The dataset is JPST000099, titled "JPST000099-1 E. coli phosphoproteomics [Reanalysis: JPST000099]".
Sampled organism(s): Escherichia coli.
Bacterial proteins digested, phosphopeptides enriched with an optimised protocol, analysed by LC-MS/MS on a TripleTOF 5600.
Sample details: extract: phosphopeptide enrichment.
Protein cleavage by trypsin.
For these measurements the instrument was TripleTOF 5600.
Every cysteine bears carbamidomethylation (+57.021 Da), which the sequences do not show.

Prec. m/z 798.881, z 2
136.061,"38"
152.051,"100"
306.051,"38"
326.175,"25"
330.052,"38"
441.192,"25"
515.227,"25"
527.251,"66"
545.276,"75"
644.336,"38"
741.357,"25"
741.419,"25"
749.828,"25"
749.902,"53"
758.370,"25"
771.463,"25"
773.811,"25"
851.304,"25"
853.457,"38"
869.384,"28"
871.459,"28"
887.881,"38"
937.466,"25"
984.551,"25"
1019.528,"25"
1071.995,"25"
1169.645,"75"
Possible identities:
1. S[Phospho]M[Oxidation]IGQLLNVGPSER (0.90)
Elemental formula: C63H110N19O25PS | Backbone bonds with an ion: 6 of 13 | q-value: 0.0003 | From protein: Dihydropteroate synthase (folP, P0AC13) | Position in protein: 222-235 | Species: Escherichia coli | Precursor neutral mass: 1595.747 Da
Identified fragments:
- y5, 545.28
- y6, 644.34
- y7, 758.37
- y8, 871.46
- y9, 984.55
- y11, 1169.65
- y5-H2O, 527.25
- y7-NH3, 741.36
- y8-H2O, 853.46
- b5-H3PO4, 515.23
- prec-H3PO4++, 749.90